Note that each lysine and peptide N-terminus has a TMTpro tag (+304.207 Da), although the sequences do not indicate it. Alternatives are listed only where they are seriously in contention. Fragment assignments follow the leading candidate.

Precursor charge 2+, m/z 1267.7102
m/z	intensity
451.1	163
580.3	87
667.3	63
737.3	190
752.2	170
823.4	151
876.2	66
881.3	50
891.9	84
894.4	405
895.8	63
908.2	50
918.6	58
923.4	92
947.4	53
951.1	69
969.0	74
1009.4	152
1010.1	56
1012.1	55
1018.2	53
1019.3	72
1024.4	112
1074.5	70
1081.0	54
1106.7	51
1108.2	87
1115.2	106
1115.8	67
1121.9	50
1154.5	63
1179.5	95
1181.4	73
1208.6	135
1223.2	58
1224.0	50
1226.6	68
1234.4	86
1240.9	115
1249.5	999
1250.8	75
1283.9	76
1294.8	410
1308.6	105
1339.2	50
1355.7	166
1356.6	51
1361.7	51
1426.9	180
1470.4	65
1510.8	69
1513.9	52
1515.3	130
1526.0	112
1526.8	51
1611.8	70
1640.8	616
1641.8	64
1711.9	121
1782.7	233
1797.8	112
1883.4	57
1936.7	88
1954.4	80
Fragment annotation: y1 451.1, y2 580.3, y4 752.2, y5 823.4, y6 894.4, y7 1009.4, y9 1179.5, y10 1308.6, y12 1510.8, y13 1611.8, y15 1797.8, b1 737.3, b3 923.4, b4 1024.4, b6 1226.6, b7 1355.7, b10 1640.8, b11 1711.9, b12 1782.7, b12++ 891.9, b6-H2O 1208.6, b7 isotope 1356.6, b10 isotope 1641.8
Plausible peptides: {"KGETTTEAVDAATAEK": 0.99}
Molecular formula: C90[13C]21H187N21[15N]6O38; Calculated monoisotopic mass: 2533.4057 Da; Precursor error: +0.1 ppm; Bond coverage: 11 of 15; Taxon: Streptococcus sp.; Measured neutral mass: 2533.406 Da; Order not shown by the fragments: G2-E3, A8-V9, T13-A14

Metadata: The sample was prepared from Mus musculus. Recorded for this sample: strain: E14 embryonic stem cells, DPY30-mAID; material: cells; extract: immunoprecipitate; mixed conditions: vehicle (DMSO) 0 h and auxin 8 h; anti-RNA polymerase II and IgG control pull-downs. The enzyme used for digestion was trypsin. Instrument: Orbitrap Fusion Lumos; fragmentation: CID. Low-resolution MS/MS; allow 0.5 m/z on fragment masses.